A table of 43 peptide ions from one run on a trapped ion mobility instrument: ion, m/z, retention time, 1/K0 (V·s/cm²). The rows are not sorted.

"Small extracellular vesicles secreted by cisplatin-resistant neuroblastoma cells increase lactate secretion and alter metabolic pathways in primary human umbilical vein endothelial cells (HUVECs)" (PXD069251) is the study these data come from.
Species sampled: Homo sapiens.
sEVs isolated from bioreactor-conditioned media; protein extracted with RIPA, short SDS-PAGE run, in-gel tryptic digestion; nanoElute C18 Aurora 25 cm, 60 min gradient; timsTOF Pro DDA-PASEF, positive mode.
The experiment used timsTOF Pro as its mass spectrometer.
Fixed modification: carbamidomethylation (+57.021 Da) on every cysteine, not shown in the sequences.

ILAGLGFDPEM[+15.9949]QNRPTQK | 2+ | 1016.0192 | 30.1 min | 1.149
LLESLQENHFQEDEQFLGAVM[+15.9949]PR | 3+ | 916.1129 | 42.0 min | 1.118
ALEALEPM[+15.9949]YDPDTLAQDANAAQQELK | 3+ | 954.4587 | 45.5 min | 1.114
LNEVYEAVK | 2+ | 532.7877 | 20.0 min | 0.884
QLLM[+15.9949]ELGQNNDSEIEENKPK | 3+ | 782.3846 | 26.1 min | 0.958
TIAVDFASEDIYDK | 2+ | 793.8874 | 37.5 min | 1.022
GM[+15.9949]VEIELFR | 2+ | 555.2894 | 36.4 min | 0.861
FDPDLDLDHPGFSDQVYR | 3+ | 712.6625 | 38.1 min | 0.862
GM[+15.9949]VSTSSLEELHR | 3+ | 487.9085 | 19.7 min | 0.760
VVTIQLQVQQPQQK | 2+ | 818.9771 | 29.1 min | 1.044
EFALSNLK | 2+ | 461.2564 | 28.9 min | 0.812
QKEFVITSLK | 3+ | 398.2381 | 23.8 min | 0.748
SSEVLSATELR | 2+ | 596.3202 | 24.6 min | 0.892
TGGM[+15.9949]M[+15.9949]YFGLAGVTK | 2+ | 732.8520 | 31.7 min | 0.982
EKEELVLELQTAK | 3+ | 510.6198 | 28.5 min | 0.809
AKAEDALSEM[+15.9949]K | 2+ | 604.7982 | 9.7 min | 0.917
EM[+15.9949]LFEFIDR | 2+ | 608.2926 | 41.6 min | 0.901
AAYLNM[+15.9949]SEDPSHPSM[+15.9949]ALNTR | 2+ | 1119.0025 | 20.1 min | 1.208
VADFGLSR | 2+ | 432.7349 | 22.3 min | 0.785
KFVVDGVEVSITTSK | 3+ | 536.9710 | 33.5 min | 0.831
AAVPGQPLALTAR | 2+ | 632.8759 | 27.9 min | 0.922
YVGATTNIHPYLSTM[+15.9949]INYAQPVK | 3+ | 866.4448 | 34.3 min | 0.963
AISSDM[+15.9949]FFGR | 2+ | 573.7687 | 28.5 min | 0.876
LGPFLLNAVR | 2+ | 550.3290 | 41.9 min | 0.888
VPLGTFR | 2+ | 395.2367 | 21.5 min | 0.765
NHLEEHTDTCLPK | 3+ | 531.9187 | 11.5 min | 0.833
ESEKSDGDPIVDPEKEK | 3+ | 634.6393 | 12.8 min | 0.879
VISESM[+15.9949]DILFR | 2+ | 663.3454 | 33.7 min | 0.941
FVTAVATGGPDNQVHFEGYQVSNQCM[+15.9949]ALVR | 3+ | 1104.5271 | 36.0 min | 1.111
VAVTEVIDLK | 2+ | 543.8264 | 34.6 min | 0.881
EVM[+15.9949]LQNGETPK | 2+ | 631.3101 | 13.8 min | 0.917
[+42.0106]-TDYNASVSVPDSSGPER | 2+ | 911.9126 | 26.3 min | 1.105
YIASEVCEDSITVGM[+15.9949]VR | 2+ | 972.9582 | 32.1 min | 1.134
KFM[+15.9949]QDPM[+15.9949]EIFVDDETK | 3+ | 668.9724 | 27.8 min | 0.879
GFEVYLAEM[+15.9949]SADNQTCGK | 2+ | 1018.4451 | 32.8 min | 1.202
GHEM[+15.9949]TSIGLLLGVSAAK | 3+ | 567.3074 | 36.2 min | 0.874
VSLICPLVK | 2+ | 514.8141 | 34.5 min | 0.863
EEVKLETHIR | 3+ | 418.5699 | 13.8 min | 0.743
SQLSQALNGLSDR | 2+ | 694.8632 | 31.3 min | 0.973
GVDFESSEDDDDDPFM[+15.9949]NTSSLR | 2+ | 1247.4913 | 36.7 min | 1.290
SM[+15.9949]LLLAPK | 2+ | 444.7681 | 23.5 min | 0.803
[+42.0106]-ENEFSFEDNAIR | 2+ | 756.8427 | 37.2 min | 1.003
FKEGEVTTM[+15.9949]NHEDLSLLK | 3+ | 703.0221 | 24.9 min | 0.910